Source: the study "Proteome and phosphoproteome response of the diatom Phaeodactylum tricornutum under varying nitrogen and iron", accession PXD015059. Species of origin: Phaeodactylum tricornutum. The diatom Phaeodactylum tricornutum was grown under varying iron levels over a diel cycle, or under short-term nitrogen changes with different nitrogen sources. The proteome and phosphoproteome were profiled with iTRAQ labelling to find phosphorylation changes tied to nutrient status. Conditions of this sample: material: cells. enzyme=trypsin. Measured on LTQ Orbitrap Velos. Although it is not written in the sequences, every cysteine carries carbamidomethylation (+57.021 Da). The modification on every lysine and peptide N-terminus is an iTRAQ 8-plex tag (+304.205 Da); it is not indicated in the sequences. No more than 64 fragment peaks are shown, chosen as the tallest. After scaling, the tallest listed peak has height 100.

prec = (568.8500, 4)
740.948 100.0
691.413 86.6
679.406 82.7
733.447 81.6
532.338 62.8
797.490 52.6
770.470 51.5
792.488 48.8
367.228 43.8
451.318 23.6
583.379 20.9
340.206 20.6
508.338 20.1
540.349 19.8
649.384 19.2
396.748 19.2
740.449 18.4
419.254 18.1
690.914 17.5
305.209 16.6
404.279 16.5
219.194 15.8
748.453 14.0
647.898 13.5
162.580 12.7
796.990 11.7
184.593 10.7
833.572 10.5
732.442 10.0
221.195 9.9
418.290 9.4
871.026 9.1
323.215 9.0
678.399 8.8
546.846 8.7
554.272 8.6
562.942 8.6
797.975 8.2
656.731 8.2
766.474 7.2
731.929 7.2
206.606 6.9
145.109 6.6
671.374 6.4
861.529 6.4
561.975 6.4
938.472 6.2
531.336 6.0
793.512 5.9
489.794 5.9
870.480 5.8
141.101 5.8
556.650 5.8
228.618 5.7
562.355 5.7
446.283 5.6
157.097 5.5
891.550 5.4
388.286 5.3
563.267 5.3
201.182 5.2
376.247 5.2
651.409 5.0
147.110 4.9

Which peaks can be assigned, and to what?
intact tag	305.209
y4(2+)	367.228
b1	419.254
y1	451.318
y2	508.338
b2	532.338
y5(2+)	583.379
y6(2+)	647.898
int(SEK)	649.384
a3	651.409
b3	679.406
y7(2+)	691.413
y8-NH3(2+)	732.442
y4	733.447
y8(2+)	740.948
int(VSEK)	748.453
b8(2+)	770.470
b4	792.488
y9(2+)	797.490
y10(2+)	871.026
b5	891.550

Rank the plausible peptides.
{"NLFIVSEKPQGK": "99%"}

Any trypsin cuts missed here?
Missed sites: 0.